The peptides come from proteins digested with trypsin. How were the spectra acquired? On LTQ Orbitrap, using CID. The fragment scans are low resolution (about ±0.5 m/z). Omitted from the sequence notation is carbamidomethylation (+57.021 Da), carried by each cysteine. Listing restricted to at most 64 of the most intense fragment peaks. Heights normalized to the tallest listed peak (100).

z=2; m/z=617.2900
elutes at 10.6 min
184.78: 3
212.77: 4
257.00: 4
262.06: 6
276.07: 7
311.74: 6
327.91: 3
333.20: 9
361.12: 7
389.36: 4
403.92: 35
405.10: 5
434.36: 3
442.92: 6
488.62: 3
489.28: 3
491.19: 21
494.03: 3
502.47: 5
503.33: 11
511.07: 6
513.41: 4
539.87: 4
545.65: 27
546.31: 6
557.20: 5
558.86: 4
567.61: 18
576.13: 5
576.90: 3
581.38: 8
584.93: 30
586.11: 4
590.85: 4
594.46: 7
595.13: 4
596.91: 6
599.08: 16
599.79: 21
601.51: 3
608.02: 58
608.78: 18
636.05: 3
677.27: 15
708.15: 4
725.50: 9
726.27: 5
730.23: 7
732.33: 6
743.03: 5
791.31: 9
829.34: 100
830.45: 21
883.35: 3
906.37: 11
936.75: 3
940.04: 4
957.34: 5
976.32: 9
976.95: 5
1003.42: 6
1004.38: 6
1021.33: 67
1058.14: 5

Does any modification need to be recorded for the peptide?
No, there is none to report.

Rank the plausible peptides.
- VLDDNGEGTASR, firm

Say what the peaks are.
y2 (262.06) | y3 (333.20) | y5 (491.19) | b5 (557.20) | y11++ (567.61) | precursor-H2O++ (608.02) | y7 (677.27) | y8 (791.31) | b9-H2O (883.35) | y9 (906.37) | y10-H2O (1003.42) | y10-NH3 (1004.38) | y10 (1021.33)

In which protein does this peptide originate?
Subtilisin family serine protease (C8U37_10863, A0A2T5IKZ1), residues 218 to 229.

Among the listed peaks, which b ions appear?
b5.

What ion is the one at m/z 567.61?
For m/z 567.61, the assignment is y11++: the last 11 residues (LDDNGEGTASR), charge 2+.